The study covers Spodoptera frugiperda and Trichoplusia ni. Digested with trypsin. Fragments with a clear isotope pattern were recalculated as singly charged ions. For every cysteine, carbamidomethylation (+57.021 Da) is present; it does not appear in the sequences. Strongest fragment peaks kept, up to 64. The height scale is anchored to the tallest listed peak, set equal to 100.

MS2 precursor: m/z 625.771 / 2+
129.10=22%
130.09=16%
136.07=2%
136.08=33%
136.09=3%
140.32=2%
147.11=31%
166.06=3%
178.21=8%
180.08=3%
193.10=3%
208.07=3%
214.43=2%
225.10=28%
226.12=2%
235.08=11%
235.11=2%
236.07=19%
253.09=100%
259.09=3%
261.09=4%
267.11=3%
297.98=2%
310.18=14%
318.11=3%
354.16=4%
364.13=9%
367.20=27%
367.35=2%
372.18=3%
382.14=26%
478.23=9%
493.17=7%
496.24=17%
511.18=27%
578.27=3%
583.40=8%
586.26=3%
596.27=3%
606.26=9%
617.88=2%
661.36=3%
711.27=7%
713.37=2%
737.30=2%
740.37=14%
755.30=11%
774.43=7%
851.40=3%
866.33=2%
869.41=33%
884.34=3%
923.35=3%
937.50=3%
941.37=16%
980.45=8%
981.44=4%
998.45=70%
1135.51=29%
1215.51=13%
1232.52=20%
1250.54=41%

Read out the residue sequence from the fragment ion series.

The precursor ion (m/z 625.771, charge 2+) has a neutral mass of 1249.527 Da.

y ions, from the C-terminus, starting at water plus a proton (19.018):
y1 147.11: +128.09 = K
y2 310.18: +163.07 = Y
y3 367.20: +57.02 = G
y4 496.24: +129.04 = E
y6 740.37: +244.13 = a mass that would fit F + P, or L/I + M
y7 869.41: +129.04 = E
y8 998.45: +129.04 = E
y9 1135.51: +137.06 = H
Difference between MH+ and the last y ion: 115.02 = D

From a start of one proton (1.007), the b ions read from the N-terminal end:
b2 253.09: +252.08 = a mass that would fit D + H
b3 382.14: +129.05 = E
b4 511.18: +129.04 = E
b6 755.30: +244.12 = a mass that would fit F + P, or L/I + M
b7 884.34: +129.04 = E
b8 941.37: +57.03 = G
How far from the last b ion to MH+ minus water? 291.15 = a mass that would fit K + Y

The steps fix DHEE[244.12 Da]EGYK, where a mass stands for residues that they leave open.

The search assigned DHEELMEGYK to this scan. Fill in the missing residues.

- LM: calculated 244.125, observed 244.12
The whole peptide comes to 1249.529 Da, against 1249.527 measured.

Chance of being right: 99%
Peak labels: y1-H2O = 129.10, y1-NH3 = 130.09, Imm-Y = 136.08, y1 = 147.11, a2 = 225.10, b2-H2O = 235.08, b2 = 253.09, int. EE = 259.09, int. ME = 261.09, int. HE = 267.11, y2 = 310.18, int. MEG = 318.11, int. EEL-H2O = 354.16, b3-H2O = 364.13, y3 = 367.20, int. EEL = 372.18, b3 = 382.14, y4-H2O = 478.23, b4-H2O = 493.17, y4 = 496.24, b4 = 511.18, b5-H2O = 606.26, b6-H2O = 737.30, y6 = 740.37, b6 = 755.30, y7-H2O = 851.40, b7-H2O = 866.33, y7 = 869.41, b7 = 884.34, b8 = 941.37, y8 = 998.45, y9 = 1135.51, prec = 1250.54